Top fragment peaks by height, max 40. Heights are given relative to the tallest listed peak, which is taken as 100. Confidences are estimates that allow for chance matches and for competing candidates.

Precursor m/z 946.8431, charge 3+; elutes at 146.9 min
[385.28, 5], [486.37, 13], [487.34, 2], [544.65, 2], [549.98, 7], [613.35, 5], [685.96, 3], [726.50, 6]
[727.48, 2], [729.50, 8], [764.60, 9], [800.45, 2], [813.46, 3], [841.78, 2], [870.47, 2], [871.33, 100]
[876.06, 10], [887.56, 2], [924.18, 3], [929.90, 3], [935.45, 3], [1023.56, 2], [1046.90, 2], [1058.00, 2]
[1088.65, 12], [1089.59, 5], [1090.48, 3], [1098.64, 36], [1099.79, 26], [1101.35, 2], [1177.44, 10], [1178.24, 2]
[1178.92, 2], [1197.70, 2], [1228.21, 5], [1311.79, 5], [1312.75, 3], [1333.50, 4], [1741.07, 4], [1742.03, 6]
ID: [TMT6plex]-LQAALSQFPDQVNVPNSAGWTPLR
Estimated confidence: 99%
PTMs: a TMT 6/10/11-plex tag on the N-terminus; Formula: C125[13C]4H201N34[15N]O37; Calculated mass: 2837.5027 Da; Error: +1.7 ppm; Cleavages seen: 12 of 23; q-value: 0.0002; Protein's organism: Paratrimastix pyriformis; Observed mass: 2837.507 Da
Peak annotations:
* 385.28 = y3
* 486.37 = y4
* 487.34 = y4 iso1
* 549.98 = y10^2
* 613.35 = b4
* 726.50 = b5
* 727.48 = b5 iso1
* 729.50 = y6
* 764.60 = b12^2
* 800.45 = y7
* 813.46 = b6
* 870.47 = y8-NH3
* 871.33 = b14^2
* 876.06 = y16^2
* 887.56 = y8
* 1088.65 = b8
* 1089.59 = b8 iso1
* 1098.64 = y10
* 1099.79 = y10 iso1
* 1177.44 = b20^2
* 1197.70 = y11
* 1311.79 = y12
* 1312.75 = y12 iso1
* 1741.07 = b14
* 1742.03 = b14 iso1

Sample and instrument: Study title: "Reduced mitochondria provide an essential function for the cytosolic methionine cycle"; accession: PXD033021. The sample analysed here came from Paratrimastix pyriformis. Conditions of this sample: material: cells; tmt channels: differential centrifugation subcellular fractions (LOPIT). Cleavage enzyme: trypsin. The peptide ions were fragmented by CID; the mass spectrometer was Orbitrap Fusion. Expect fragment mass errors of up to 0.5 m/z.